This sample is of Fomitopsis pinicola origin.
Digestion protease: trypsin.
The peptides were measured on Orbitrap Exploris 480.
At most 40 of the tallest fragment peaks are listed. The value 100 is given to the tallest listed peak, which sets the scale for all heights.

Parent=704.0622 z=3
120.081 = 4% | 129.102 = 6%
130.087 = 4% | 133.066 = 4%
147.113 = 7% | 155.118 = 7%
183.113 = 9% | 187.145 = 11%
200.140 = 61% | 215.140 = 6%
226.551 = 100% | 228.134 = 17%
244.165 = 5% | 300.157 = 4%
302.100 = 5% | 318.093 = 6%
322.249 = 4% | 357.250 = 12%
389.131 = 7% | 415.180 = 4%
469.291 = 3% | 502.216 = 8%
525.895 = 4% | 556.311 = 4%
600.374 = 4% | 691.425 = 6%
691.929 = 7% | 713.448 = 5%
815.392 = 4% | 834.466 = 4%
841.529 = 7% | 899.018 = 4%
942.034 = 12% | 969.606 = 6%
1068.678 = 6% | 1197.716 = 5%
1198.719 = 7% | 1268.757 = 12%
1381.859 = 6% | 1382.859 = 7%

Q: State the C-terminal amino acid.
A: Lysine, K.

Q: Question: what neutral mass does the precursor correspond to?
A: A neutral mass of 2109.165 Da follows from (m/z − 1.00728) × 3.

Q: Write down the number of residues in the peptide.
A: The peptide has 20 residues.

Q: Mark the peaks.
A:
m/z 147.113: y1
m/z 357.250: y3
m/z 600.374: y6
m/z 713.448: y7
m/z 969.606: y9
m/z 1068.678: y10
m/z 1197.716: y11
m/z 1268.757: y12
m/z 1381.859: y13
m/z 691.425: y13^2+
m/z 942.034: y18^2+
m/z 228.134: b2
m/z 129.102: y1-18
m/z 130.087: y1-17
m/z 200.140: a2
m/z 300.157: internal-DAL
m/z 302.100: internal-DDA
m/z 318.093: internal-SDD
m/z 389.131: internal-SDDA
m/z 415.180: internal-DDAL
m/z 691.929: y13^2+ 13C
m/z 1198.719: y11 13C
m/z 1382.859: y13 13C

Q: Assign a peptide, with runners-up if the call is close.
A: NLSDDALLAEVQKIATAPIK
Posterior probability: 99%